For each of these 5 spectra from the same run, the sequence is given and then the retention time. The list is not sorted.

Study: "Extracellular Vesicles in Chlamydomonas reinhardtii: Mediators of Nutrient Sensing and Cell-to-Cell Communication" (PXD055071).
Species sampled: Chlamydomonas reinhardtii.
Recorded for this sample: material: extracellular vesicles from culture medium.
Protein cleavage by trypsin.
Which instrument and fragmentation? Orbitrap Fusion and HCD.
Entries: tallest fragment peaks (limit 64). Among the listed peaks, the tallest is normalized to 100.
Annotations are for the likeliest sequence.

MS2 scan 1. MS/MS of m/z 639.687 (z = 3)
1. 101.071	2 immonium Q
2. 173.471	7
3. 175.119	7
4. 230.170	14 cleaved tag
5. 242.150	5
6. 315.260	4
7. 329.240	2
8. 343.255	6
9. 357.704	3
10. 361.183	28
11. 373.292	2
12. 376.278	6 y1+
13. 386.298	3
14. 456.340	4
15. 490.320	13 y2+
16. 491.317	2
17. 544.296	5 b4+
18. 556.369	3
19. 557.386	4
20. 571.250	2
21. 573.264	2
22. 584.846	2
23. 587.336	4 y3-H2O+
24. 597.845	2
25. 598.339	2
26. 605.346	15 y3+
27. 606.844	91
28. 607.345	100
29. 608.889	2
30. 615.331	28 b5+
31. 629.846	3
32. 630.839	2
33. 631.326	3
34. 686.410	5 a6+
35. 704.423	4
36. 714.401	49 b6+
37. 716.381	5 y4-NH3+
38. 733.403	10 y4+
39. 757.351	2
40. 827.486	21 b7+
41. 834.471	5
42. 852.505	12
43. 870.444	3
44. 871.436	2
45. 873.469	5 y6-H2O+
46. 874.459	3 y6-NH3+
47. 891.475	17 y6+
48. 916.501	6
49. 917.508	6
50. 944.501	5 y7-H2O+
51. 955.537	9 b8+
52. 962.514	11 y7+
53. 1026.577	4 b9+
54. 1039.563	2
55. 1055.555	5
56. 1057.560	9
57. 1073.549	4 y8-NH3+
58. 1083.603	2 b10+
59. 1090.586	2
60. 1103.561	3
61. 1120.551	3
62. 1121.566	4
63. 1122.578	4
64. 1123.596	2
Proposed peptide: [TMT6plex]-EAGGAVLQAGTQDNK[TMT6plex]
Confidence: very strong, 99%
Recorded at 14.8 min

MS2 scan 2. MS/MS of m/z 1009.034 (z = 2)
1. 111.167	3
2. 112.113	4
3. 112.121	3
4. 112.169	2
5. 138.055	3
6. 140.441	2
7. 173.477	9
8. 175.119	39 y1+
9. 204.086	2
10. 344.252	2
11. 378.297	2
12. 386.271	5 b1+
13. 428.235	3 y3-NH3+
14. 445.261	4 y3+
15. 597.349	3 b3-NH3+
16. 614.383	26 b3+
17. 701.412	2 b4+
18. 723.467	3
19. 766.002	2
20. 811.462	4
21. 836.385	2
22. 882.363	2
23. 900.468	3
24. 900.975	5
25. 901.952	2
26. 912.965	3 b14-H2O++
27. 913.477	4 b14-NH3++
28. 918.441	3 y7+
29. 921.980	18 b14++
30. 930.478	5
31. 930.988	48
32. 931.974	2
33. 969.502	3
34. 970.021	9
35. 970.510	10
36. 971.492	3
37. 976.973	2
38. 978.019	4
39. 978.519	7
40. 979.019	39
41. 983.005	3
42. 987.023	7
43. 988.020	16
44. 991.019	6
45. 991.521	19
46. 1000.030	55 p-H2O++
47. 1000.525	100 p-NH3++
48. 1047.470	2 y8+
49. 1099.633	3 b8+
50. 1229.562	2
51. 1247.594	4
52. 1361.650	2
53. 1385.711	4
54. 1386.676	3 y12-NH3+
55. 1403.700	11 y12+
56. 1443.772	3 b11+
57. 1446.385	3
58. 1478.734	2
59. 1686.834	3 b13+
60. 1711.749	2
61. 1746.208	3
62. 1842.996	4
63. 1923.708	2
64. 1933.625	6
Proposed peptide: [TMT6plex]-RLDSIGVENTEENRR
Confidence: very strong, 99%
Recorded at 11.3 min

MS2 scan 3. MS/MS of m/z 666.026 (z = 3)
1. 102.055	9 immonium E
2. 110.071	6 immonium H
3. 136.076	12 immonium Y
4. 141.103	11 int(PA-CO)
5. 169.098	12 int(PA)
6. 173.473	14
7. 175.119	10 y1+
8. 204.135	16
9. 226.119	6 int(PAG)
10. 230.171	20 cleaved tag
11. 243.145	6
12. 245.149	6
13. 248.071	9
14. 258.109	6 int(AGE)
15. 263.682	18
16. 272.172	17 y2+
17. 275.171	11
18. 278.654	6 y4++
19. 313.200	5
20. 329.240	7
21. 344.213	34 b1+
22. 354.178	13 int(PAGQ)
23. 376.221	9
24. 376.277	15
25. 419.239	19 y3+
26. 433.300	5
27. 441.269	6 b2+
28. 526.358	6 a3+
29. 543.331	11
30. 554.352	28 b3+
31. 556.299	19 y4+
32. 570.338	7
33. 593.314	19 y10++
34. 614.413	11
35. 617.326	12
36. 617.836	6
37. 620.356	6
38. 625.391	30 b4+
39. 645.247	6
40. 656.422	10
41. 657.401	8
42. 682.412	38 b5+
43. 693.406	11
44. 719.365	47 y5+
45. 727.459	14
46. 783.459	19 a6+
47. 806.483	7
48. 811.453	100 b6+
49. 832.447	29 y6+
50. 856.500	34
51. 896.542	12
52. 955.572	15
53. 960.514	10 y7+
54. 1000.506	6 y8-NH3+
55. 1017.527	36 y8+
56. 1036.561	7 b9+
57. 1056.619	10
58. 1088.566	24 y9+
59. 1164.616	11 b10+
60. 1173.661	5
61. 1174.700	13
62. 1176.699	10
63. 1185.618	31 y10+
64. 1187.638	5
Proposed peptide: [TMT6plex]-NPIAGEPAGQIYHFPR
Confidence: very strong, 99%
Recorded at 22.6 min

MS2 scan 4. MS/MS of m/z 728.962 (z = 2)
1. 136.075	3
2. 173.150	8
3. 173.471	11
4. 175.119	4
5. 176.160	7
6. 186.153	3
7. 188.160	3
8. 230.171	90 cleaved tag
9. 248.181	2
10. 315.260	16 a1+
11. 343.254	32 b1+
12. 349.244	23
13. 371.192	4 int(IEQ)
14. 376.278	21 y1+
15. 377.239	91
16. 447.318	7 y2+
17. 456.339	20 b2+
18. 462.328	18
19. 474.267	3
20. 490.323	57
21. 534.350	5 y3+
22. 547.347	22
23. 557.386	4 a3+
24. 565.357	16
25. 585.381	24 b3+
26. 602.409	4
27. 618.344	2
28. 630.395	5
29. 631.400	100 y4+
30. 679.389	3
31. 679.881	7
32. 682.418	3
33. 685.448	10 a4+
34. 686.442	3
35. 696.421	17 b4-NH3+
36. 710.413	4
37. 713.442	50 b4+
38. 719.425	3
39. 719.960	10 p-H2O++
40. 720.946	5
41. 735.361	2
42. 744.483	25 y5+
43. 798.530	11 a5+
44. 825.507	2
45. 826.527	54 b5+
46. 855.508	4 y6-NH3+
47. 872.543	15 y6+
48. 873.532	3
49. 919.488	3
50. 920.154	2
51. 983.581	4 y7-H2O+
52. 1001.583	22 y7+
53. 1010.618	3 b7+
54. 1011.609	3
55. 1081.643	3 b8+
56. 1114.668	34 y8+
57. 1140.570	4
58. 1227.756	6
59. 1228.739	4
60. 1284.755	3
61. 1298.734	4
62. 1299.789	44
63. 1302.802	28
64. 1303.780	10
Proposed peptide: [TMT6plex]-IIEQLPSAK[TMT6plex]
Confidence: very strong, 99%
Recorded at 23.9 min

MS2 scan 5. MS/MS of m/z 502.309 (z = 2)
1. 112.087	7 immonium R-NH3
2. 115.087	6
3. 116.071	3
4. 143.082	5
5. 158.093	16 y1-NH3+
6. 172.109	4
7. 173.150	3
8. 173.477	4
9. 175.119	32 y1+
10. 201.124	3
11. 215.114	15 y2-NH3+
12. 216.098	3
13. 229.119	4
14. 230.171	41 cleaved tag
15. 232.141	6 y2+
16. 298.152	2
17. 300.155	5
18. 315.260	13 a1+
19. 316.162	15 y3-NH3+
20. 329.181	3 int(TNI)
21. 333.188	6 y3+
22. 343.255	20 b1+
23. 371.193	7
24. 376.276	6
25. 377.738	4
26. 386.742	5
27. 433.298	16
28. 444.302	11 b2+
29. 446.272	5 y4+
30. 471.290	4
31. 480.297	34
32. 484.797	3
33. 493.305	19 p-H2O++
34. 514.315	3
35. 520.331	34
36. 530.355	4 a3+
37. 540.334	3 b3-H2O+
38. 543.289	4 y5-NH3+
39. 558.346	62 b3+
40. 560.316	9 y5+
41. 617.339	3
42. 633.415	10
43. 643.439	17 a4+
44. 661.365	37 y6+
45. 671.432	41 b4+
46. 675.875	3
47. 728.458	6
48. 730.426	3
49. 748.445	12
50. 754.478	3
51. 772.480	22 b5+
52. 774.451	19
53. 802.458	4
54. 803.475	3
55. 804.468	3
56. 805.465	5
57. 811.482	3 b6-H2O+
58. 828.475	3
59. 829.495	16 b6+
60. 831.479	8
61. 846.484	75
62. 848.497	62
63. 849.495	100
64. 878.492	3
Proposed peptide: [TMT6plex]-LTNITGR
Confidence: very strong, 99%
Recorded at 14.3 min